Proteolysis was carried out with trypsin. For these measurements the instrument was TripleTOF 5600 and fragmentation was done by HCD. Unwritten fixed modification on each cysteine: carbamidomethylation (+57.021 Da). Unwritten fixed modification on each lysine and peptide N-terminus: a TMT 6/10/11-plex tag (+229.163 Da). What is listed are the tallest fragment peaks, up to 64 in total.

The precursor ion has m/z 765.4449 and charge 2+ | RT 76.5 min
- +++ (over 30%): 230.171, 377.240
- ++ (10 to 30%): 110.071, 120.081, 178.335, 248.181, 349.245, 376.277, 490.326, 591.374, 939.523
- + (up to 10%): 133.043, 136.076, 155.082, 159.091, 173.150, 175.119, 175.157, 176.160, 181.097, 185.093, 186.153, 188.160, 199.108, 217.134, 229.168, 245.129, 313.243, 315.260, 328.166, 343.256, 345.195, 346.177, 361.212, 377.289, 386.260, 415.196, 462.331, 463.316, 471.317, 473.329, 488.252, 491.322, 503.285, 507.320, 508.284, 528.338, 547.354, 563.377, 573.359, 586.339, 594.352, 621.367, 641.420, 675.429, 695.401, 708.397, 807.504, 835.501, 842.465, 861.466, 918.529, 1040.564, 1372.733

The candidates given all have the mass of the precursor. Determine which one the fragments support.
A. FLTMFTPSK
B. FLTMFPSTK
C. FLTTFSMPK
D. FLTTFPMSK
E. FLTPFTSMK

Answer: E, FLTPFTSMK. Matched fragment ions of the b and y series: 7 for A, 6 for B, 7 for C, 8 for D and 11 for E.

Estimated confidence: near certain, 99%
Assignments: 376.277 [y1] | 507.320 [y2] | 594.352 [y3] | 695.401 [y4] | 842.465 [y5] | 939.523 [y6] | 1040.564 [y7] | 377.240 [b1] | 490.326 [b2] | 591.374 [b3] | 835.501 [b5] | 573.359 [b3-H2O] | 918.529 [b6-H2O] | 349.245 [a1] | 462.331 [a2] | 563.377 [a3] | 807.504 [a5] | 328.166 [internal TPF-H2O] | 346.177 [internal TPF] | 120.081 [imm. F] | 230.171 [tag ion]